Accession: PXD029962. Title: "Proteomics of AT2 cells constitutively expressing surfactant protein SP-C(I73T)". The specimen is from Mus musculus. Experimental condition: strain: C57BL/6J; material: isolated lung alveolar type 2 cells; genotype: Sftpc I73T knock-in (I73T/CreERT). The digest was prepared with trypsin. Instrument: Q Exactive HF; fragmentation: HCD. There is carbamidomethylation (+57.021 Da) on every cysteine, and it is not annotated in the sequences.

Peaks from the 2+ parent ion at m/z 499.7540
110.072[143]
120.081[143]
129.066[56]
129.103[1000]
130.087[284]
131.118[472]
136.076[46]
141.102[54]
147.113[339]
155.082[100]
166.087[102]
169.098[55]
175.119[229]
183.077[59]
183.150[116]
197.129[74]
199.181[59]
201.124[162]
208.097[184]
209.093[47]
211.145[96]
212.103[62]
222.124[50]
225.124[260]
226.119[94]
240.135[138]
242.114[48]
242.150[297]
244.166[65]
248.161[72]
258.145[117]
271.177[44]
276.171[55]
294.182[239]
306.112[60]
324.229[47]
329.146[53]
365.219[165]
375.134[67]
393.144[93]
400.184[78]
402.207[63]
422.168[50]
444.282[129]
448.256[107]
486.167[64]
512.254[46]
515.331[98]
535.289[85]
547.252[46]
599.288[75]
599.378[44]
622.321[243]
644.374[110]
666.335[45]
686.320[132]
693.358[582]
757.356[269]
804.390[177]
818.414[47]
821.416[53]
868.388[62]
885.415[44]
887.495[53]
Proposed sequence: IQASSM(+15.99)AFK
Reliability: 99%
Other possibilities: n/a
Modifications: oxidation on M6
Calculated mass: 997.4903 Da
Precursor mass error: +3.2 ppm
Explained intensity: 54%
Bonds covered: 8 of 8
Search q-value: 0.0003
Measured neutral mass: 997.493 Da
Fragment annotation:
147.113,y1
294.182,y2
365.219,y3
512.254,y4
599.288,y5
686.320,y6
757.356,y7
885.415,y8
242.150,b2
129.103,y1-H2O
130.087,y1-NH3
276.171,y2-H2O
448.256,y4-CH4SO
535.289,y5-CH4SO
622.321,y6-CH4SO
693.358,y7-CH4SO
821.416,y8-CH4SO
868.388,y8-NH3
225.124,b2-NH3
306.112,SM(+15.99)A internal
393.144,ASSM(+15.99) internal
120.081,immonium F